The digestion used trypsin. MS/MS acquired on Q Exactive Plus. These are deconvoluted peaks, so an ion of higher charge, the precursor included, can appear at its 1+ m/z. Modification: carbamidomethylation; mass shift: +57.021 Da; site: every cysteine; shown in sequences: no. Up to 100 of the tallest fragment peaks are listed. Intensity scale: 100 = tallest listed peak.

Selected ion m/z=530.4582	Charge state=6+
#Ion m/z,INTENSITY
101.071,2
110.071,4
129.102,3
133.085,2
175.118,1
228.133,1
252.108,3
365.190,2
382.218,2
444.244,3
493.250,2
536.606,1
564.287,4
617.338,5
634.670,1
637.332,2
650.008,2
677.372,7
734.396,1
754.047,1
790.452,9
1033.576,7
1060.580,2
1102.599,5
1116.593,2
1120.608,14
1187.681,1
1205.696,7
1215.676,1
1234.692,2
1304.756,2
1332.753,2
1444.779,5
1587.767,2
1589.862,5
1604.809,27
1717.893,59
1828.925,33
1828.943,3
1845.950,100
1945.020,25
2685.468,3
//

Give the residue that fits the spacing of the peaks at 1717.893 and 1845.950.
A gap of 128.057 fits glutamine (Q), residue mass 128.059.

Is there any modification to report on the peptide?
No.

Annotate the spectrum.
immonium Q (101.071); immonium H (110.071); y(1) (175.118); internal NI (228.133); b(2) (252.108); b(3) (365.190); internal LKDS (444.244); b(4) (493.250); b(5) (564.287); b(6) (677.372); y(6) (734.396); b(7) (790.452); b(9) (1033.576); b(10)-H2O (1102.599); y(9) (1116.593); b(10) (1120.608); b(11)-H2O (1215.676); a(12) (1304.756); b(12) (1332.753); y(12) (1444.779); y(13) (1604.809); y(14) (1717.893); y(15)-NH3 (1828.925); y(15) (1845.950); y(16) (1945.020); y(23) (2685.468)

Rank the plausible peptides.
HNIQALLKDSIVQLCTARPERPMAFLR
Match probability: 0.99
Also possible: none

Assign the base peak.
The annotation at m/z 1845.950 is y(15), which stands for the last 15 residues (QLCTARPERPMAFLR), charge 1+.